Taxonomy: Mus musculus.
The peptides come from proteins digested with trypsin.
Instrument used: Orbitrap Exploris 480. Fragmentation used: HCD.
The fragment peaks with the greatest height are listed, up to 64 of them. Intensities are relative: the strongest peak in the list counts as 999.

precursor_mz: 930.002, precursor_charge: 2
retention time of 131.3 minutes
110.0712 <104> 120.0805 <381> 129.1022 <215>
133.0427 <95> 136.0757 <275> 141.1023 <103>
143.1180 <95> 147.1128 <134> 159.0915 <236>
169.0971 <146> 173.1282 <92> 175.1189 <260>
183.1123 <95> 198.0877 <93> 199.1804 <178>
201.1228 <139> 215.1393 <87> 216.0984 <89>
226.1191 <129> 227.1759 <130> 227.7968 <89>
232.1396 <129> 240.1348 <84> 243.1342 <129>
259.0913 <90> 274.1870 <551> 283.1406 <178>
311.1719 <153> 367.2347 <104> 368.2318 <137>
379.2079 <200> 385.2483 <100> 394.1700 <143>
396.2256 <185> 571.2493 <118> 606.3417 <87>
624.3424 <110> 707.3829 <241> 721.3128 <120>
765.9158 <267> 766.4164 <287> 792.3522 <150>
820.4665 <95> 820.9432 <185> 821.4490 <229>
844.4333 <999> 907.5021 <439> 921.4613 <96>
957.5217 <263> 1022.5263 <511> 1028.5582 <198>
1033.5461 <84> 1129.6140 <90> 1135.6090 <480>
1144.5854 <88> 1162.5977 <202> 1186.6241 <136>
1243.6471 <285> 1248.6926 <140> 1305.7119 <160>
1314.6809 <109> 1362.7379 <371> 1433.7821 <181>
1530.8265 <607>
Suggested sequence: LSQPAGGLLDSITNIFGR [0.99]
Modifications: none
Chemical formula: C82H135N23O26
Cleavages seen: 14 of 17
Taxon: Mus musculus
What each peak is:
175.1189	y1
232.1396	y2
379.2079	y3
707.3829	y6
820.4665	y7
907.5021	y8
1022.5263	y9
1135.6090	y10
1248.6926	y11
1305.7119	y12
1362.7379	y13
1433.7821	y14
1530.8265	y15
765.9158	y15^2
201.1228	b2
820.9432	y16-H2O^2
183.1123	b2-H2O
311.1719	b3-H2O
173.1282	a2
141.1023	int(PA-CO)
169.0971	int(PA)
198.0877	int(SQ-H2O)
199.1804	int(LL-CO)
215.1393	int(IT)
216.0984	int(SQ)
226.1191	int(QP)
227.1759	int(LL)
283.1406	int(PAGG)
396.2256	int(PAGGL)
120.0805	imm(F)
766.4164	y15^2 iso1
821.4490	y16-H2O^2 iso1